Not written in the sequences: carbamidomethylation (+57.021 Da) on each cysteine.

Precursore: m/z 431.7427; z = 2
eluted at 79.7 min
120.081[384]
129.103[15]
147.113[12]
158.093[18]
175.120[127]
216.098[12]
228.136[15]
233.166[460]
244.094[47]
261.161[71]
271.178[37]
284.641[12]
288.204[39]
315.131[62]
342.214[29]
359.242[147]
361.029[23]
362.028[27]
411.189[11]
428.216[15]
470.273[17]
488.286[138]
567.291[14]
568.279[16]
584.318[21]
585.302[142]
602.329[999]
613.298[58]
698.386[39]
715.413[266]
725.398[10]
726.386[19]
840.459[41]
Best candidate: FLNEALR 99%
Precursor mass error: -0.0 ppm
Backbone bonds with an ion: 6 of 6
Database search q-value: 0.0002
Observed mass: 861.471 Da
Peak assignments: 120.081 -> imm(F), 158.093 -> y1-NH3, 175.120 -> y1, 216.098 -> internal NE-CO, 228.136 -> internal LN, 233.166 -> a2, 244.094 -> internal NE, 261.161 -> b2, 271.178 -> y2-NH3, 288.204 -> y2, 315.131 -> internal NEA, 342.214 -> y3-NH3, 359.242 -> y3, 428.216 -> internal LNEA, 470.273 -> y4-H2O, 488.286 -> y4, 584.318 -> y5-H2O, 585.302 -> y5-NH3, 602.329 -> y5, 698.386 -> y6-NH3, 715.413 -> y6

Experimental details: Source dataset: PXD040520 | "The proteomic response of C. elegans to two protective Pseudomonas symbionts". Organism: Caenorhabditis elegans. Recorded for this sample: material: whole body; genotype: wild type; treatment: Pseudomonas lurida MYb11; time: 12 h post L4 (young adult); medium: peptone-free medium plates. The peptides result from digestion with trypsin. Spectra from Orbitrap Fusion Lumos, fragmentation method HCD.